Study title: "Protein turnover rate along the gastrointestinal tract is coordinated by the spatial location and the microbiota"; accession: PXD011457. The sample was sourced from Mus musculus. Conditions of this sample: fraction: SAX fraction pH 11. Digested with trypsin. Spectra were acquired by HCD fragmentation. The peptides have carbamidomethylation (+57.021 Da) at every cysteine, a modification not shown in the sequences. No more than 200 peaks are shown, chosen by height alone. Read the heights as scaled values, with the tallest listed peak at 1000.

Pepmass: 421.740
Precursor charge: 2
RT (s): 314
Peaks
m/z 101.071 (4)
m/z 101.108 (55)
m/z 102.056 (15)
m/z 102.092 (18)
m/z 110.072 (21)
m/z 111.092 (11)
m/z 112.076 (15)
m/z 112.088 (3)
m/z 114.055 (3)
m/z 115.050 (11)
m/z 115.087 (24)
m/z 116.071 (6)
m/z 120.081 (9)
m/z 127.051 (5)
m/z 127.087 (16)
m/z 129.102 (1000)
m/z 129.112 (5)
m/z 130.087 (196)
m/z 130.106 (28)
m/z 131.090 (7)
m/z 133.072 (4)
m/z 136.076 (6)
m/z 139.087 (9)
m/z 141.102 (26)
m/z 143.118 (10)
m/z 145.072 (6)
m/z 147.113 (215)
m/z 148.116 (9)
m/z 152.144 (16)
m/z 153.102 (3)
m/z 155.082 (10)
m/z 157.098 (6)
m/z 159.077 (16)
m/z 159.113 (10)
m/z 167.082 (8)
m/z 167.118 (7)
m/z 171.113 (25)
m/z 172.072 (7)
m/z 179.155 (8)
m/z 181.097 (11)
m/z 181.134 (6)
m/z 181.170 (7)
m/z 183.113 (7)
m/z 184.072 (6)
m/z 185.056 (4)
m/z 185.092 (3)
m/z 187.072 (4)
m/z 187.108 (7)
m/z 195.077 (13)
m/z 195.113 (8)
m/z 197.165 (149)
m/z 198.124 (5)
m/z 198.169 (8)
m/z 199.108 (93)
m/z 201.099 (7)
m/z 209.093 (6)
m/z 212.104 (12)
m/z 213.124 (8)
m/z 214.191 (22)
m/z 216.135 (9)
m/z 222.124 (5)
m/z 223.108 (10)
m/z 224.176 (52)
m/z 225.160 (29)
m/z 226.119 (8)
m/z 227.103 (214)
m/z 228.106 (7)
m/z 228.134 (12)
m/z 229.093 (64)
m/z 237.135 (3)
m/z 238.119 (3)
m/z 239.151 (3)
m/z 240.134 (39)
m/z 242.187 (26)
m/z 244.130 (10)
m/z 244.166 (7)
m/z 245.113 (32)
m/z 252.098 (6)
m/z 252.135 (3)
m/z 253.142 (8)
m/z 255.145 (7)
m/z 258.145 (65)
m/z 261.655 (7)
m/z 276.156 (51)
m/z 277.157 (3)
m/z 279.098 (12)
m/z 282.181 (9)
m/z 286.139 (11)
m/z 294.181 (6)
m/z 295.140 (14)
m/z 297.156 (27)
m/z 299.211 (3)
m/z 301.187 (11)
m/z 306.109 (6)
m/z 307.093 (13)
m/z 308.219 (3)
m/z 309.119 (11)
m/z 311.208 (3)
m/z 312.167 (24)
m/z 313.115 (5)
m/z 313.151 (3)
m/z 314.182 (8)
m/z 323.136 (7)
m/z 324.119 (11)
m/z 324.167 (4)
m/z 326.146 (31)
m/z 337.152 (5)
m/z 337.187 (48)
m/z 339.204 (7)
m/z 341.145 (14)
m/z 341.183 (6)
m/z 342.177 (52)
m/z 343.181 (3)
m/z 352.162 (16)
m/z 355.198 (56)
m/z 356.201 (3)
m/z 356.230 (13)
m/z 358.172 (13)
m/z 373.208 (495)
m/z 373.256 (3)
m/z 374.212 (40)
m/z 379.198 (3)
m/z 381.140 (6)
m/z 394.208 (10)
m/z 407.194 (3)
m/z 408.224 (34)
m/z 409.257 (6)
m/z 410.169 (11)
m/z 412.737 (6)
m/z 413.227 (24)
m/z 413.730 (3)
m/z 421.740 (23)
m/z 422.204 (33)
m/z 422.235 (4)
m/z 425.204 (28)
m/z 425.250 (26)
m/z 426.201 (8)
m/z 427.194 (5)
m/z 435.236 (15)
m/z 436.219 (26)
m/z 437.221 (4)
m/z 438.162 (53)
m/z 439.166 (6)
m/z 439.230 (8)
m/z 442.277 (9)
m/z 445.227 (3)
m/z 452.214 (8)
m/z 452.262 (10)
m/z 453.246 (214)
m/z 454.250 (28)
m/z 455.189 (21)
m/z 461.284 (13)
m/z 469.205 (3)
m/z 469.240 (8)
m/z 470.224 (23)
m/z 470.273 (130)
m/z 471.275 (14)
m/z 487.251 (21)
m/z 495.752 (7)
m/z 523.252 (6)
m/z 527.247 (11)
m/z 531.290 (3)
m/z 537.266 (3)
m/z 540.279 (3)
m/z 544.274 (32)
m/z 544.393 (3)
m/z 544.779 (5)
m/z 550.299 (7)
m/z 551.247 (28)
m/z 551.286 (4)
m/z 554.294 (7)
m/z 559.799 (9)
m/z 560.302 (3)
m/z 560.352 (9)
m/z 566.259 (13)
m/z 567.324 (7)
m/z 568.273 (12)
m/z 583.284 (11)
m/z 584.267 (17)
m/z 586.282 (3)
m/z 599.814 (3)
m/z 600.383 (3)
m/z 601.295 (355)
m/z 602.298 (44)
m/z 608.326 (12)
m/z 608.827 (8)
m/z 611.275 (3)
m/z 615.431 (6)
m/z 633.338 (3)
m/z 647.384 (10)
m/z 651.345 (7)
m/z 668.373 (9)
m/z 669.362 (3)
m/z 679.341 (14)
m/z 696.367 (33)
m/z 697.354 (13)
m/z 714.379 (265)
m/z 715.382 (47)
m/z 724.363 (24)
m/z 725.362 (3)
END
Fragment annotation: 147.11: y1 +K, 276.16: y2 +E, 373.21: y3 +P, 487.25: y4 +N, 244.13: y4²⁺, 544.27: y5 +G, 601.30: y6 +G, 714.38: y7 +L, 242.19: b2 +KL, 299.21: b3 +G, 356.23: b4 +G, 470.27: b5 +N, 567.32: b6 +P, 696.37: b7 +E, 129.10: y1-H2O, 130.09: y1-NH3, 258.15: y2-H2O, 355.20: y3-H2O, 469.24: y4-H2O, 470.22: y4-NH3, 527.25: y5-NH3, 583.28: y6-H2O, 584.27: y6-NH3, 697.35: y7-NH3, 224.18: b2-H2O, 225.16: b2-NH3, 282.18: b3-NH3, 339.20: b4-NH3, 452.26: b5-H2O, 453.25: b5-NH3, 550.30: b6-NH3, 679.34: b7-NH3, 101.11: a1, 214.19: a2, 442.28: a5, 668.37: a7, 412.74: precursor-H2O²⁺, 413.23: precursor-NH3²⁺, 421.74: precursor²⁺, 115.05: int(GG), 143.12: int(LG-CO), 171.11: int(LG), 172.07: int(GN), 199.11: int(PE-CO), 209.09: int(PE-H2O), 212.10: int(NP), 227.10: int(PE), 228.13: int(LGG), 229.09: int(GGN), 323.14: int(NPE-H2O), 326.15: int(GGNP), 341.15: int(NPE), 342.18: int(LGGN), 102.06: imm(E), 130.11: y1-H2O 13C, 131.09: y1-NH3 13C, 148.12: y1 13C, 228.11: int(PE) 13C, 277.16: y2 13C, 343.18: int(LGGN) 13C, 356.20: y3-H2O 13C, 374.21: y3 13C, 413.73: precursor-NH3²⁺ 13C, 454.25: b5-NH3 13C, 471.28: b5 13C, 602.30: y6 13C, 715.38: y7 13C
Likeliest peptide: KLGGNPEK (0.99)
Modifications: none; Monoisotopic mass: 841.4658 Da; Matched intensity: 75%; Bond coverage: 7 of 7; Source protein: Cytoplasmic aconitate hydratase (Aco1, P28271); Organism: Mus musculus; Neutral mass: 841.465 Da